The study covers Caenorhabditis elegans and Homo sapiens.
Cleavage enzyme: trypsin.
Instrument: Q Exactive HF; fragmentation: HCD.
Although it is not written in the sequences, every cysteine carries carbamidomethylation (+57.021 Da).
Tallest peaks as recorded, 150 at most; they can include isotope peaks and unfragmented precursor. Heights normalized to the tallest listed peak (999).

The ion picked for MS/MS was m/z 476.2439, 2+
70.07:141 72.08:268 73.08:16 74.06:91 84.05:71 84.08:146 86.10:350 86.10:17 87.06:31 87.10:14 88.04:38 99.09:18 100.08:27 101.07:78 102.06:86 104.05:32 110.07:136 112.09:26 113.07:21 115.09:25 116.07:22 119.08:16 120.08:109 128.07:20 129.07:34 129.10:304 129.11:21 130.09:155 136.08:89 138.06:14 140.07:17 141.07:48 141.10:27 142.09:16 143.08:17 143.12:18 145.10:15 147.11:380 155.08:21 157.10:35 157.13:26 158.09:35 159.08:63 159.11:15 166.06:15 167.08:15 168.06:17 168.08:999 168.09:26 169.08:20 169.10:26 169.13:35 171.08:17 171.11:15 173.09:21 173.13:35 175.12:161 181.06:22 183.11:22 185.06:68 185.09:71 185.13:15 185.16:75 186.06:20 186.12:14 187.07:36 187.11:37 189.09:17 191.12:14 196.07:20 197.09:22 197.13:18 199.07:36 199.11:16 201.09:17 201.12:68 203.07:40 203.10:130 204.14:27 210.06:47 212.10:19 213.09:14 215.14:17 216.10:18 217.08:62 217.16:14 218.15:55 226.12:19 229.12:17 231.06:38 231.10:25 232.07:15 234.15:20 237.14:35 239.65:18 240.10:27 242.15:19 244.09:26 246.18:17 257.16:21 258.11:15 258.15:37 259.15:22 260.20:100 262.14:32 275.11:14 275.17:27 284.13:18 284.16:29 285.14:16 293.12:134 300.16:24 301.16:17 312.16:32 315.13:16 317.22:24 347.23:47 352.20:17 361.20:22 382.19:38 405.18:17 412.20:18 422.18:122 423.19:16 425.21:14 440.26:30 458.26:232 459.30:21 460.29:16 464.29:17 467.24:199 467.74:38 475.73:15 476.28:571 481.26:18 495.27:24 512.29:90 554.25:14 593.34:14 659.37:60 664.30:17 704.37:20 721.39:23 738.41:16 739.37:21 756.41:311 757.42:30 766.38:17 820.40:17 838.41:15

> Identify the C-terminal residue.
It is lysine (K).

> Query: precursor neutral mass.
That works out to 950.473 Da: (m/z − 1.00728) × 2.

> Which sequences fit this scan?
#1 TEQEFVAK: 90%

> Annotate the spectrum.
147.11 -> y1; 218.15 -> y2; 317.22 -> y3; 464.29 -> y4; 593.34 -> y5; 721.39 -> y6; 361.20 -> y6^2; 231.10 -> b2; 129.10 -> y1-H2O; 130.09 -> y1-NH3; 201.12 -> y2-NH3; 704.37 -> y6-NH3; 352.20 -> y6-H2O^2; 213.09 -> b2-H2O; 74.06 -> a1; 203.10 -> a2; 467.24 -> parent-H2O^2; 72.08 -> Imm-V; 84.05 -> Imm-E-H2O; 84.08 -> Imm-K-NH3; 101.07 -> Imm-Q; 102.06 -> Imm-E; 120.08 -> Imm-F; 73.08 -> Imm-V+i; 467.74 -> parent-H2O^2+i

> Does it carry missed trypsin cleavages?
Count: 0.

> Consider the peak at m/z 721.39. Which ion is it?
m/z 721.39: y6, the last 6 residues (QEFVAK), charge 1+.

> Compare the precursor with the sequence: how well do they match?
The calculated value is m/z 476.2427, and the resulting error is +2.5 ppm.

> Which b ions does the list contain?
b2.